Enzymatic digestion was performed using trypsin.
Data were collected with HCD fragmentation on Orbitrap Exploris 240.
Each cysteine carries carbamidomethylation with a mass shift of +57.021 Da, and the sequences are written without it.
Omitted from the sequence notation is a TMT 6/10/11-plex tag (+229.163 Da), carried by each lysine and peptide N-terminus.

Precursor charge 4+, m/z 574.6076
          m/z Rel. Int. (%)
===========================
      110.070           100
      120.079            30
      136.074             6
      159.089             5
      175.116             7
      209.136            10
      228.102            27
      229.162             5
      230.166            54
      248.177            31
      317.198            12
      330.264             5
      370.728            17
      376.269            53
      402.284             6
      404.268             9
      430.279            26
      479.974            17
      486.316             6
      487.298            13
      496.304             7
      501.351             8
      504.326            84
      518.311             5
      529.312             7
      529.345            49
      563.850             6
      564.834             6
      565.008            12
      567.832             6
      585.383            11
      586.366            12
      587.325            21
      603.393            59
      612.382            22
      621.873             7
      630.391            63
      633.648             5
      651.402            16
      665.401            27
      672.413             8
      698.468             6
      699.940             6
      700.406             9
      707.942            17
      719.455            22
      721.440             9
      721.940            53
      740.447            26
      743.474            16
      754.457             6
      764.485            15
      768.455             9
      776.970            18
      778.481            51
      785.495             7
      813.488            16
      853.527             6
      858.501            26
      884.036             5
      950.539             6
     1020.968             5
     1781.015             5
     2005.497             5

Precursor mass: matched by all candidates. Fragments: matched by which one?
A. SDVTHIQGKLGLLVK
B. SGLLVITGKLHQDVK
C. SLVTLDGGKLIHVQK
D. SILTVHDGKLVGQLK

C (SLVTLDGGKLIHVQK). Tally of matched b and y ions: 2 for A, 4 for B, 19 for C and 5 for D.

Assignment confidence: 0.99
Ions assigned: 110.070: Imm-H, 230.166: cleaved tag, 317.198: b1, 370.728: y4++, 376.269: y1, 402.284: a2, 430.279: b2, 479.974: y9+++, 486.316: y2-H2O, 487.298: y2-NH3, 501.351: a3, 504.326: y2, 518.311: y10+++, 529.345: b3, 565.008: b12+++, 585.383: y3-H2O, 586.366: y3-NH3, 587.325: int. DGGK, 603.393: y3, 612.382: b4-H2O, 630.391: b4, 665.401: b9++, 719.455: y9++, 721.940: b10++, 740.447: y4, 743.474: b5, 768.455: y10-NH3++, 776.970: y10++, 778.481: b11++, 853.527: y5, 858.501: b6, 884.036: y12++